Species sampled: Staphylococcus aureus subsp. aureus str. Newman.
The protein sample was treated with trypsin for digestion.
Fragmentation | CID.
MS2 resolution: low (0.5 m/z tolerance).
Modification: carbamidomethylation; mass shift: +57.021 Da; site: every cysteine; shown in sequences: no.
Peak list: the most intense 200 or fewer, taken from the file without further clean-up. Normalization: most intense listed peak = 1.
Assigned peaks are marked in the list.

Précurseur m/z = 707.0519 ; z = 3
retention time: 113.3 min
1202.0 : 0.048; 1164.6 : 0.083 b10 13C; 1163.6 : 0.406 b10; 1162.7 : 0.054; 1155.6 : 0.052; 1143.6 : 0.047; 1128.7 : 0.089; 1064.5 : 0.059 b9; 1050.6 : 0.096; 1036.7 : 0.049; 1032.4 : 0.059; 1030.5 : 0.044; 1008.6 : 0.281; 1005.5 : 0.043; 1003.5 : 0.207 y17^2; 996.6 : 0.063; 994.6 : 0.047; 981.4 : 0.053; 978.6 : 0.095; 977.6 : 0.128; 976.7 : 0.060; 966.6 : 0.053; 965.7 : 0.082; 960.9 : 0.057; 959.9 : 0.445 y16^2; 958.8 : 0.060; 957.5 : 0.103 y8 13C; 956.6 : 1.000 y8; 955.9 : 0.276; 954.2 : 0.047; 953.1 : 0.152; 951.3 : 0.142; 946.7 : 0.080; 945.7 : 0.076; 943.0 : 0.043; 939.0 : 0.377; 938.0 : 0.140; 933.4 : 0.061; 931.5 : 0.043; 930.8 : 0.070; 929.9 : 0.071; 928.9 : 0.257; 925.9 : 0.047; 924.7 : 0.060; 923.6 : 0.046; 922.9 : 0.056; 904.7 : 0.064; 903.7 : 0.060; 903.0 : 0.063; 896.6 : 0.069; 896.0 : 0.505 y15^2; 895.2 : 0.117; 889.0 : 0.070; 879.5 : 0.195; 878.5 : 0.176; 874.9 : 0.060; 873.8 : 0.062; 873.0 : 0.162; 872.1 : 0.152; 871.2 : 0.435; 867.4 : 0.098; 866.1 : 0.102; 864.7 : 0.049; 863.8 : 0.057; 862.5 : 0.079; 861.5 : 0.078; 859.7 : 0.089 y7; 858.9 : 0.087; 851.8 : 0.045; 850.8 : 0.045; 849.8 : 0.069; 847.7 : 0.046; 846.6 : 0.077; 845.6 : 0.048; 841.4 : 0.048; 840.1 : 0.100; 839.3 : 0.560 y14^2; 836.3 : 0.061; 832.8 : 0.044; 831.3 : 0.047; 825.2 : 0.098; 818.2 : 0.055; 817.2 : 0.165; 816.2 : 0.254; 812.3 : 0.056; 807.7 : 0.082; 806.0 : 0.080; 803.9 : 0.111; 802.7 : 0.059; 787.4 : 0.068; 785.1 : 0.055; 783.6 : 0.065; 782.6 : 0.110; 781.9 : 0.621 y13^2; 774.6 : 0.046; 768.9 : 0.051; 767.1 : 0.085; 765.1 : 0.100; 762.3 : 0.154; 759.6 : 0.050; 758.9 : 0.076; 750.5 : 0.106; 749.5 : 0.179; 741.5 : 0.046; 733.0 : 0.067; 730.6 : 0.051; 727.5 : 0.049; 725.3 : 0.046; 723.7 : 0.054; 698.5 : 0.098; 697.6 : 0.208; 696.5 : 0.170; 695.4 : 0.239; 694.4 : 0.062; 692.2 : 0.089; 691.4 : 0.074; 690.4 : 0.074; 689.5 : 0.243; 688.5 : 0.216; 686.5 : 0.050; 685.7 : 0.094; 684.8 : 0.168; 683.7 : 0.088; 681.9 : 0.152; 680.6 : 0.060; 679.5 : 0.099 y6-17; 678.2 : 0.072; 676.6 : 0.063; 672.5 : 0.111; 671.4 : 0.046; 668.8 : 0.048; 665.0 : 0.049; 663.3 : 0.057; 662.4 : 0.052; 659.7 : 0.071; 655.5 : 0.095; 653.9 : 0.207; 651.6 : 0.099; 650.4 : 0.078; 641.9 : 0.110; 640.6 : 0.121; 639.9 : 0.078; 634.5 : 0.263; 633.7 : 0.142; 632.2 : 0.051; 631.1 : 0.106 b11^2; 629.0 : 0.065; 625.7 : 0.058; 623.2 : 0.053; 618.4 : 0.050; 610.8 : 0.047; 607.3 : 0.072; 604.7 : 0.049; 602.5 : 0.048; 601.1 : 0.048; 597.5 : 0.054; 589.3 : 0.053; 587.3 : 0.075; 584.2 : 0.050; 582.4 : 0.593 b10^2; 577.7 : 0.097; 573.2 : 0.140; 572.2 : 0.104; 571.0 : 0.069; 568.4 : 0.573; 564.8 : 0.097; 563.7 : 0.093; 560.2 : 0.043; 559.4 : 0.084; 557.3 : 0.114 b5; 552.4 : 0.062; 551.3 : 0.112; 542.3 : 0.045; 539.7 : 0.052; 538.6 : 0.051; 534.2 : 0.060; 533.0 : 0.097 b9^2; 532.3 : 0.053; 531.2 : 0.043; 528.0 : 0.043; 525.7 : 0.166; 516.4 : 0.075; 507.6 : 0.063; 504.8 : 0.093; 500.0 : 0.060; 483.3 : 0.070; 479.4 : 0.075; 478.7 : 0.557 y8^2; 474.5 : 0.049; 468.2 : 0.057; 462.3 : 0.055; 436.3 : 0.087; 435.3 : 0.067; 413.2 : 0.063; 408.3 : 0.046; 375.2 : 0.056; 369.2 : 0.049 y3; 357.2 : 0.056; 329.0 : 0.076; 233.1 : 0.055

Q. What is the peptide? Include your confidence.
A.
1. LSQIDPER[Label:13C(6)15N(4)]DVPYVLDTIK[Label:13C(6)15N(2)] (99%)

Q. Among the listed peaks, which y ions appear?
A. y3, y7, y8, y13, y14, y15, y16 and y17.

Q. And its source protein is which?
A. Uroporphyrinogen decarboxylase (hemE, A6QI15), residues 111 to 128.

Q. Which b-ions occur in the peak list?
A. b5, b9, b10 and b11.

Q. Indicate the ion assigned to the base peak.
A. m/z 956.6 represents y8, namely the last 8 residues (PYVLDTIK), charge 1+.